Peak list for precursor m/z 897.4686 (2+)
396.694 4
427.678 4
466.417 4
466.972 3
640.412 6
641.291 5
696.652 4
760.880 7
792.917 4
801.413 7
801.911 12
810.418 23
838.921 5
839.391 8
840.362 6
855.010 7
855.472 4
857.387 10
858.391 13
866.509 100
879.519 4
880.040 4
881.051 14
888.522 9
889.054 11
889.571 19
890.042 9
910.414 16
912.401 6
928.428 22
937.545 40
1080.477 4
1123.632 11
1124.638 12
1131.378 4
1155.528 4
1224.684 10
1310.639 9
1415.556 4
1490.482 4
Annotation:
y_6: 640.412
y_8 +PE: 866.509
y_9 +A: 937.545
y_10 +W: 1123.632
y_11 +T: 1224.684
b_8: 857.387
b_9 +A: 928.428
b_12 +PER: 1310.639
b_14 2+ +PL: 760.880
b_15 2+ +V: 810.418
b_16 2+ +G: 838.921
b_8-H2O: 839.391
b_8-NH3: 840.362
b_9-H2O: 910.414
b_15-H2O 2+: 801.413
b_15-NH3 2+: 801.911
y_10 M+1: 1124.638
Top hit: AQGGQQTWAPERPLVGV [firm, 99%]
Modifications: none | Theoretical neutral mass: 1792.9220 Da | Intensity explained: 68% | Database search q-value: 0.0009 | Protein's organism: Homo sapiens | Measured neutral mass: 1792.923 Da | Residues whose order the peaks leave open: A1-Q6, P10-E11, P13-L14

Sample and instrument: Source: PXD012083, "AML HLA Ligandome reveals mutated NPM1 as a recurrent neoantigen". Organism: Homo sapiens. Sample conditions: material: peripheral blood mononuclear cells; clinical group: acute myeloid leukemia; extract: HLA-bound peptides (immunoprecipitation). The peptides under study were measured in the absence of a protease digestion step. The technique used to fragment the peptides was CID.